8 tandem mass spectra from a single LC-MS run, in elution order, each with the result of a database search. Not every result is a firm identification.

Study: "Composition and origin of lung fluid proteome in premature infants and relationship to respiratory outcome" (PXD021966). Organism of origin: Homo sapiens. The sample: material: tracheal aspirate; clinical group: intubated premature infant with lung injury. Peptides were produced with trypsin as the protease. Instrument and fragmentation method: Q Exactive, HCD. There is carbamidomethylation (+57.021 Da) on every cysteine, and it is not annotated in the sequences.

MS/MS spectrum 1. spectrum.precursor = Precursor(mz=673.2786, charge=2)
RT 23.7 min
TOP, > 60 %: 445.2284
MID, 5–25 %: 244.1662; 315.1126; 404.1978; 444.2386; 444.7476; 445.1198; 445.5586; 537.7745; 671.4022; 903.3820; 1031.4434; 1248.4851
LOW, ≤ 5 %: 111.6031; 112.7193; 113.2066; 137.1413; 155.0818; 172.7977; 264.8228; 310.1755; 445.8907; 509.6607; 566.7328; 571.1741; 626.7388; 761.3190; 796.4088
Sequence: PGCGATEPGDCPK
How sure: 99%
Explained peaks:
mz,ion
155.0818,b2
244.1662,y2
315.1126,b3
404.1978,y3
903.3820,y8
1031.4434,y10
1248.4851,y12

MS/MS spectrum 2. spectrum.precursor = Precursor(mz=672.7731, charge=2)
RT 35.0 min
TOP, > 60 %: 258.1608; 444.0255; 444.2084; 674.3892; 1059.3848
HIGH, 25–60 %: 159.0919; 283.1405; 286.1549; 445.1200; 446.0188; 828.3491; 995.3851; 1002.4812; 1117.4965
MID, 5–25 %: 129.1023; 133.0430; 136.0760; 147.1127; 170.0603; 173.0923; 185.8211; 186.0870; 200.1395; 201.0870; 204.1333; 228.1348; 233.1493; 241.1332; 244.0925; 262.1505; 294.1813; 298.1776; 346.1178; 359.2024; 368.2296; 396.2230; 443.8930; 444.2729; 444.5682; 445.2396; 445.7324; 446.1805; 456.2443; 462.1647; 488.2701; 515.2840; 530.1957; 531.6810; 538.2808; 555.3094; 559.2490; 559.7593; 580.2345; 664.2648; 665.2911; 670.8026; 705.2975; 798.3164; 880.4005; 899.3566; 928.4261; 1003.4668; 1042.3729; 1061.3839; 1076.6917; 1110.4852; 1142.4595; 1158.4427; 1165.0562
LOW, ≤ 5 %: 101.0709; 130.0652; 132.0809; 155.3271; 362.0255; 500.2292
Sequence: WVCTAM(ox)TCDGK
How sure: 99%
Explained peaks:
mz,ion
129.1023,y1-18
133.0430,immonium C(cam)
147.1127,y1
159.0919,immonium W
204.1333,y2
258.1608,a2
286.1549,b2
446.1805,b3
462.1647,y4-17
530.1957,y9^2
580.2345,y5
664.2648,parent-17^2
798.3164,y7
899.3566,y8
995.3851,y9-64
1042.3729,y9-17
1059.3848,y9
1158.4427,y10

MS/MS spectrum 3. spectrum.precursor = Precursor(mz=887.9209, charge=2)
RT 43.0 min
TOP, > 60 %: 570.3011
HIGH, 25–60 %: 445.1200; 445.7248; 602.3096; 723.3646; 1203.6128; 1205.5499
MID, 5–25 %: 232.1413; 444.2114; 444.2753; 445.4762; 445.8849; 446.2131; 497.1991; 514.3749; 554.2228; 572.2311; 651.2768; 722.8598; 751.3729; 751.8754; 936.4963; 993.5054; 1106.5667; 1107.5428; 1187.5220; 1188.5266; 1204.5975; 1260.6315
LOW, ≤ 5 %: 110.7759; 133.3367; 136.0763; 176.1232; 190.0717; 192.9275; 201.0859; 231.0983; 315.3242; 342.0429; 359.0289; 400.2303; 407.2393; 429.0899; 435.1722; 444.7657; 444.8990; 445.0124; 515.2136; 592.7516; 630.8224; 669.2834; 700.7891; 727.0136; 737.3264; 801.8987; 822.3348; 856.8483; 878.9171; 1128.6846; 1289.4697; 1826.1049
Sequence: GDTGPSGPP(ox)GPP(ox)GVP(ox)GPAGR
How sure: 70%
Explained peaks:
mz,ion
232.1413,y2
400.2303,y4
497.1991,b6-18
515.2136,b6
554.2228,b7-18
570.3011,y6
572.2311,b7
602.3096,y13^2
630.8224,y14^2
651.2768,b8-18
669.2834,b8
722.8598,y16^2
723.3646,y16^2 13C
751.3729,y17^2
751.8754,y17^2 13C
801.8987,y18^2
878.9171,parent-18^2
936.4963,y10
993.5054,y11
1106.5667,y12
1187.5220,b14-18
1188.5266,b14-18 13C
1203.6128,y13
1205.5499,b14
1260.6315,y14

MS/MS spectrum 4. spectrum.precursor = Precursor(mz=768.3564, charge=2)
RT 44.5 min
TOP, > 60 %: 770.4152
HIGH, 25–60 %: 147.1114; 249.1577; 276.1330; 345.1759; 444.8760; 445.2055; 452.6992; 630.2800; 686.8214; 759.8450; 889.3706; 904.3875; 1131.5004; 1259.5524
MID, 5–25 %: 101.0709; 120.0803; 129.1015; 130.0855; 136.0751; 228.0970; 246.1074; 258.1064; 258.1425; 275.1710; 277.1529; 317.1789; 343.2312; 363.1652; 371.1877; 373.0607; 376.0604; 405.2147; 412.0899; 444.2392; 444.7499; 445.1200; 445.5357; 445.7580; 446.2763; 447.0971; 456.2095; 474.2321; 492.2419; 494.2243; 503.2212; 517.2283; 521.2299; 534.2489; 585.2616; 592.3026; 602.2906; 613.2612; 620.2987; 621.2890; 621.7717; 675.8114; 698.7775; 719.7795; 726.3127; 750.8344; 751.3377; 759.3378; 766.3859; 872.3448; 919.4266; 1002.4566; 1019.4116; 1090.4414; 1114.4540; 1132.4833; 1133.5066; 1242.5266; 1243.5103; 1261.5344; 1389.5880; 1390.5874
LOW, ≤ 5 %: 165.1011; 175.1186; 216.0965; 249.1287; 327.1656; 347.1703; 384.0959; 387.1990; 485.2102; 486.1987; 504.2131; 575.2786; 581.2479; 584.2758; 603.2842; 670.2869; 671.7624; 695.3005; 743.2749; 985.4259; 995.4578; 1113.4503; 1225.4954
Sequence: no confident match

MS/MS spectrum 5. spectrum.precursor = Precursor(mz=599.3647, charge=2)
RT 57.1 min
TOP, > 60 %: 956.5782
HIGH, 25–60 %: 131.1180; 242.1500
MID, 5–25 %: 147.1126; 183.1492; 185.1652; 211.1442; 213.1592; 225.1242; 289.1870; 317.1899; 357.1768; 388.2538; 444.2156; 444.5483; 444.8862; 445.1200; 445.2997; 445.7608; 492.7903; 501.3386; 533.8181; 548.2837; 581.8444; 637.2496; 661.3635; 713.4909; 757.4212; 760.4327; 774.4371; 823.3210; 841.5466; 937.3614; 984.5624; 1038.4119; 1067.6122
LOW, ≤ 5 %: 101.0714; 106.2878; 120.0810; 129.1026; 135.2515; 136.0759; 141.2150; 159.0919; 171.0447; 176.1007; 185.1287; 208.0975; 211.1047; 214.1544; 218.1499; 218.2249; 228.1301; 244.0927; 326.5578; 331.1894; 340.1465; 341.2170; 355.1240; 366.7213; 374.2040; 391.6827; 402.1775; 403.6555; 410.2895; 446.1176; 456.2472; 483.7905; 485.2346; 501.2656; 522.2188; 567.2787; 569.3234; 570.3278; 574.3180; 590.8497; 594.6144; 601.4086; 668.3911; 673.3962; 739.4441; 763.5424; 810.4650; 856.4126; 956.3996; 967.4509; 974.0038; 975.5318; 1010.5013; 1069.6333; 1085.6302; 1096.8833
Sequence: LQDQLVLVAAK
How sure: 99%
Explained peaks:
mz,ion
101.0714,immonium Q
129.1026,y1-18
147.1126,y1
185.1652,int. LV-28
213.1592,int. LV
214.1544,a2
218.1499,y2
225.1242,b2-17
242.1500,b2
244.0927,int. QD
289.1870,y3
340.1465,b3-17
341.2170,int. QLV
357.1768,b3
388.2538,y4
456.2472,int. DQLV
485.2346,b4
501.3386,y5
533.8181,y10-18^2
590.8497,parent-17^2
713.4909,y7
810.4650,b7
841.5466,y8
956.5782,y9
1067.6122,y10-17

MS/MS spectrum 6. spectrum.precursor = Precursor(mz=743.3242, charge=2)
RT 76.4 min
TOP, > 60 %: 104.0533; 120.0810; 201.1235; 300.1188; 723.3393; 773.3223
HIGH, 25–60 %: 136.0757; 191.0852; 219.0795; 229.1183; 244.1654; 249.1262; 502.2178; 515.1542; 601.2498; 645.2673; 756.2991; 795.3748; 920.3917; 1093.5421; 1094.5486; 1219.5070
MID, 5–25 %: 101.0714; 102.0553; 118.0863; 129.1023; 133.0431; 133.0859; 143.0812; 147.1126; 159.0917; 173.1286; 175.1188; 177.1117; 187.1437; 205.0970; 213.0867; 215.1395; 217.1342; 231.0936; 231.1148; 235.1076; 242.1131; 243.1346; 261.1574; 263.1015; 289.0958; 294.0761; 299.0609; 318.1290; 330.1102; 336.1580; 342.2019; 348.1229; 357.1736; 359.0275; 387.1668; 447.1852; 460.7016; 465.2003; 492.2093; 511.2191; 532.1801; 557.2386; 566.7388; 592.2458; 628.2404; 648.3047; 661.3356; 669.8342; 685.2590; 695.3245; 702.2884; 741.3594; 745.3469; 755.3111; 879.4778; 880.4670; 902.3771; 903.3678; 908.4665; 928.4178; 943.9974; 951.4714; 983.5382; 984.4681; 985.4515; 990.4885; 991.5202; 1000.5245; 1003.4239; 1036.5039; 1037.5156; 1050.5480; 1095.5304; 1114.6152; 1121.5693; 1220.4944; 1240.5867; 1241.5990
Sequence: QCQDLGAFTESMV
How sure: 99%
Explained peaks:
mz,ion
101.0714,a1
102.0553,immonium E
104.0533,immonium M
118.0863,y1
120.0810,immonium F
133.0431,immonium C(cam)
231.1148,y2-18
249.1262,y2
289.0958,b2
300.1188,int. TES-18
318.1290,int. TES
330.1102,int. ESM-18
336.1580,y3
348.1229,int. ESM
357.1736,int. QDL
447.1852,y4-18
465.2003,y4
515.1542,b4-17
532.1801,b4
628.2404,b5-17
645.2673,b5
685.2590,b6-17
702.2884,b6
755.3111,b7-18
756.2991,b7-17
773.3223,b7
902.3771,b8-18
903.3678,b8-17
920.3917,b8
1003.4239,b9-18
1219.5070,b11-18
1220.4944,b11-17

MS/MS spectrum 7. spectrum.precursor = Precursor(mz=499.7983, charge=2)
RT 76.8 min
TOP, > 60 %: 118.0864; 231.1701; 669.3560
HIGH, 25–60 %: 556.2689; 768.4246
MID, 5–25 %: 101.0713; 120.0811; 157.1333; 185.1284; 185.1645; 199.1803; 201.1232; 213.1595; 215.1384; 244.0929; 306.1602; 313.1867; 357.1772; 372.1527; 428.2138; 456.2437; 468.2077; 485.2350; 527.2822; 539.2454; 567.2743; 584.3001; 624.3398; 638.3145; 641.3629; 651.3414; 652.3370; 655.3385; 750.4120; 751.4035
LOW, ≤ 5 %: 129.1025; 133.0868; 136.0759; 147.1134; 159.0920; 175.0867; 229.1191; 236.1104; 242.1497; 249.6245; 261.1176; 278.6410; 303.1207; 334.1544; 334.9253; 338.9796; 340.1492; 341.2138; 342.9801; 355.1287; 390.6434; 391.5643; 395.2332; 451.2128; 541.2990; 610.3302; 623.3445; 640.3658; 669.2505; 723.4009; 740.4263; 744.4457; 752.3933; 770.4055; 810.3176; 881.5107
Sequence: ALQDQLVLV
How sure: 99%
Explained peaks:
mz,ion
101.0713,immonium Q
118.0864,y1
157.1333,a2
185.1284,b2
213.1595,y2-18
231.1701,y2
242.1497,int. LQ
244.0929,int. QD
313.1867,b3
357.1772,int. LQD
372.1527,int. QDQ
428.2138,b4
456.2437,int. DQLV
485.2350,int. LQDQ
539.2454,b5-17
556.2689,b5
641.3629,a6
651.3414,b6-18
669.3560,b6
740.4263,a7
750.4120,b7-18
751.4035,b7-17
768.4246,b7
881.5107,b8

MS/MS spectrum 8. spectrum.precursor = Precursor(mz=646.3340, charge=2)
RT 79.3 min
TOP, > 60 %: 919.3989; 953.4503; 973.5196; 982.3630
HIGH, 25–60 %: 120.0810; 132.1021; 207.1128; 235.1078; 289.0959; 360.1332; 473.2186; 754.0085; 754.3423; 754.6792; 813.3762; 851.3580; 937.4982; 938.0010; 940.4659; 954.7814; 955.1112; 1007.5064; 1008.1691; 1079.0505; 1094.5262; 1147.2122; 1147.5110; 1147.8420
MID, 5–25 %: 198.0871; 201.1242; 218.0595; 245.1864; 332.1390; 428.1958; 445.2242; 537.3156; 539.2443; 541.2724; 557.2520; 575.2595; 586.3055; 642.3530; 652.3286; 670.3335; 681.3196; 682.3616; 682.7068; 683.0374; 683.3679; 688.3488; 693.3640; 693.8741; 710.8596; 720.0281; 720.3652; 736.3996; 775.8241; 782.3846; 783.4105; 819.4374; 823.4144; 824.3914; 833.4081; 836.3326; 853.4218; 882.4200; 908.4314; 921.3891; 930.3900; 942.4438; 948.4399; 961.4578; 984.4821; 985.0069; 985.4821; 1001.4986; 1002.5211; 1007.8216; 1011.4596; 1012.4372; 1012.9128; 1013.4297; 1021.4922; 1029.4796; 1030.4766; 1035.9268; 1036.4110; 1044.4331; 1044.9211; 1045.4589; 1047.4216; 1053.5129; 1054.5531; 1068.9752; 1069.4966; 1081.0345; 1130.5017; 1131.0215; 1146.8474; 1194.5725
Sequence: GCAAILDTGTSLI
How sure: 90%
Explained peaks:
mz,ion
132.1021,y1
218.0595,b2
245.1864,y2
289.0959,b3
332.1390,a4
360.1332,b4
445.2242,a5
473.2186,b5
586.3055,b6
688.3488,y7-18
942.4438,b10-18